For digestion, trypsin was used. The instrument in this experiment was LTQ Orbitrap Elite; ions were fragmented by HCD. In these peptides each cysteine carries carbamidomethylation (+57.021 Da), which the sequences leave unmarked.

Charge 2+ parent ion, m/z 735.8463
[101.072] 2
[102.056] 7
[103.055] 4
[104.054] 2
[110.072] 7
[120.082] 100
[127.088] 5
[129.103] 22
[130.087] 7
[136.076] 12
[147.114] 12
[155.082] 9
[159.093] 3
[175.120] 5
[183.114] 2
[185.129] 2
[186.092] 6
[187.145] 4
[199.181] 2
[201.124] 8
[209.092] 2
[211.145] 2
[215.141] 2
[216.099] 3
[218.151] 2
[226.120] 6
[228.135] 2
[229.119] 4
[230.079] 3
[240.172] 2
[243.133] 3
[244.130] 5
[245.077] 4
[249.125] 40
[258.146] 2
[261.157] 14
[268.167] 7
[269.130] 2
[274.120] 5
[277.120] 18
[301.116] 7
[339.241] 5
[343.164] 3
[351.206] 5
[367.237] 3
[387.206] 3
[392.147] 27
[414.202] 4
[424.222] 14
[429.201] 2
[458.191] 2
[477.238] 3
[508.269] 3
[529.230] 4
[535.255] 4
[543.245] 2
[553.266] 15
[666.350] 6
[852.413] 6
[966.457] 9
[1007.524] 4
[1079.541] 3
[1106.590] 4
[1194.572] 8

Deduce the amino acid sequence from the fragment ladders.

The precursor, m/z 735.8463 with charge state 2+, has neutral mass 1469.678 Da.

y-ion series, C-terminus onward, starting at 19.018 (water plus a proton):
y1 147.114: +128.096 = K
y2 261.157: +114.043 = N
y3 424.222: +163.065 = Y
y4 553.266: +129.044 = E
y5 666.350: +113.084 = L/I
y ion 852.413: +186.063 = a gap consistent with W, or A + D, or E + G
y ion 966.457: +114.044 = N
y ion 1079.541: +113.084 = L/I
y ion 1194.572: +115.031 = D
The whole peptide (MH+) lies 276.11 above the last y ion, matching a gap consistent with E + F

With a proton (1.007) as the starting point, the b ladder from the N-terminus reads:
b2 277.120: +276.113 = a gap consistent with E + F
b3 392.147: +115.027 = D

The steps fix <276.113>DLN<186.063>LEYNK, where a mass stands for residues that they leave open. L = Leu or Ile.

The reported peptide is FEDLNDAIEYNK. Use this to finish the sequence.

Gap 276.113 -> FE (276.111)
Gap 186.063 -> DA (186.064)
Calculated mass 1469.667 Da; observed 1469.678 Da.

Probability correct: 0.99
Peak annotations: 102.056 is imm E | 120.082 is imm F | 129.103 is y(1)-H2O | 130.087 is y(1)-NH3 | 136.076 is imm Y | 147.114 is y(1) | 185.129 is int AI | 201.124 is int DL-CO | 228.135 is int LN | 229.119 is int DL | 230.079 is int ND | 244.130 is y(2)-NH3 | 245.077 is int ED | 249.125 is a(2) | 261.157 is y(2) | 277.120 is b(2) | 301.116 is int NDA | 343.164 is int DLN | 392.147 is b(3) | 414.202 is int LNDA | 424.222 is y(3) | 429.201 is int DAIE | 458.191 is int DLND | 477.238 is int AIEY | 535.255 is y(4)-H2O | 553.266 is y(4) | 666.350 is y(5) | 852.413 is y(7) | 966.457 is y(8) | 1079.541 is y(9) | 1194.572 is y(10)